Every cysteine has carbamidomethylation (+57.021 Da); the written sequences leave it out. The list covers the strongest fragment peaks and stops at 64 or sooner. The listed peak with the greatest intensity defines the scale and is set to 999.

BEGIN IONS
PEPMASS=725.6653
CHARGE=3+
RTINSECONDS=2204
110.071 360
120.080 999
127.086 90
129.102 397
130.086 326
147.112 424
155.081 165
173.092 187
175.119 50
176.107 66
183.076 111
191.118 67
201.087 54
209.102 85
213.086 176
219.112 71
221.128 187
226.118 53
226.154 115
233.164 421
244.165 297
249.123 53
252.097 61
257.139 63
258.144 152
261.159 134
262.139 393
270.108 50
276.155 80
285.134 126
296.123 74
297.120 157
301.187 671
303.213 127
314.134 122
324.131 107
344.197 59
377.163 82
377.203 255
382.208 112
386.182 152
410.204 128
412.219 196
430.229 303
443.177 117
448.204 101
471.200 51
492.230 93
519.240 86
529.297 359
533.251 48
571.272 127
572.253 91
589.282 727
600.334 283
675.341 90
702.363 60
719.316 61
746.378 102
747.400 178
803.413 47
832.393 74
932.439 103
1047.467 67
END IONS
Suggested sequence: (pyro)-QNALLFAEEEDGEAGAEDKR - highly likely
Mods: cyclisation to pyroglutamate on the N-terminus
Molecular formula: C91H139N25O37
Theoretical neutral mass: 2173.9764 Da
Mass error: -1.1 ppm
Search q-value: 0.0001
From protein: Neurosecretory protein VGF (VGF, O15240)
Neutral mass: 2173.974 Da
Residues whose order the peaks leave open: Q1-A3, L5-E10, G12-E13, G15-D18
Peaks accounted for: [(120.080, "F immonium"), (175.119, "y1"), (297.120, "b3"), (303.213, "y2"), (382.208, "a4"), (410.204, "b4"), (675.341, "y6"), (746.378, "y7"), (932.439, "y9"), (1047.467, "y10")]

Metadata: Taxon: Homo sapiens. The sample: material: conditioned medium; strain: leader subpopulation. The peptides come from proteins digested with trypsin. Fragment spectra were generated by HCD and measured on Thermo Orbitrap Fusion Lumos Tribrid.